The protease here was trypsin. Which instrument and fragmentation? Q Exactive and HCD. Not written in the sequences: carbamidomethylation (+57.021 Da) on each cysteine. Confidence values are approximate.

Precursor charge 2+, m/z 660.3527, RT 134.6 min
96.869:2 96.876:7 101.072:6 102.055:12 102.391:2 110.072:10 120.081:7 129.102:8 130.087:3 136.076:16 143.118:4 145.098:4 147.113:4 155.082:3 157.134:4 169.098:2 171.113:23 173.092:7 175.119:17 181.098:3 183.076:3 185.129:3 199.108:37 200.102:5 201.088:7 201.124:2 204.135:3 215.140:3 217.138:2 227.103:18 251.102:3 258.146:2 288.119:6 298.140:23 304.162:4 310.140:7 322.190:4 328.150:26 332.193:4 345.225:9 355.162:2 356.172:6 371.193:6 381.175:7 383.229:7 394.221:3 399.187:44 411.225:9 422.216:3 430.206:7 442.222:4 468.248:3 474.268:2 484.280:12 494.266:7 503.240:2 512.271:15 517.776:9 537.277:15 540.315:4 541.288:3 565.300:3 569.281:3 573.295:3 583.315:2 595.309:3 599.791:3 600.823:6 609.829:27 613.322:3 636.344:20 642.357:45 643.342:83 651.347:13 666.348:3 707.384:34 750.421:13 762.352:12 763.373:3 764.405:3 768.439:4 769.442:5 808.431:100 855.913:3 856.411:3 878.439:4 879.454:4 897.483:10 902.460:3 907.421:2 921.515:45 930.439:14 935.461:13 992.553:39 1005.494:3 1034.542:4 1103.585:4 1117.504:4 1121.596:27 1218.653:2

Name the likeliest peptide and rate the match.
TPEAITAVNTFR
Estimated confidence: 0.99

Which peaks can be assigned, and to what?
175.119 [y1], 322.190 [y2], 537.277 [y4], 636.344 [y5], 707.384 [y6], 808.431 [y7], 921.515 [y8], 992.553 [y9], 1121.596 [y10], 1218.653 [y11], 609.829 [y11 2+], 199.108 [b2], 328.150 [b3], 399.187 [b4], 512.271 [b5], 613.322 [b6], 1103.585 [y10-H2O], 600.823 [y11-H2O 2+], 181.098 [b2-H2O], 310.140 [b3-H2O], 381.175 [b4-H2O], 494.266 [b5-H2O], 595.309 [b6-H2O], 666.348 [b7-H2O], 879.454 [b9-H2O], 171.113 [a2], 371.193 [a4], 484.280 [a5], 651.347 [precursor-H2O 2+], 145.098 [internal TA-CO], 155.082 [internal TA-H2O], 157.134 [internal AI-CO], 173.092 [internal TA], 183.076 [internal EA-H2O], 185.129 [internal AI], 201.088 [internal EA], 215.140 [internal IT], 227.103 [internal PE], 298.140 [internal PEA], 411.225 [internal PEAI], 102.055 [immonium E], 120.081 [immonium F]

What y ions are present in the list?
y1, y2, y4, y5, y6, y7, y8, y9, y10 and y11.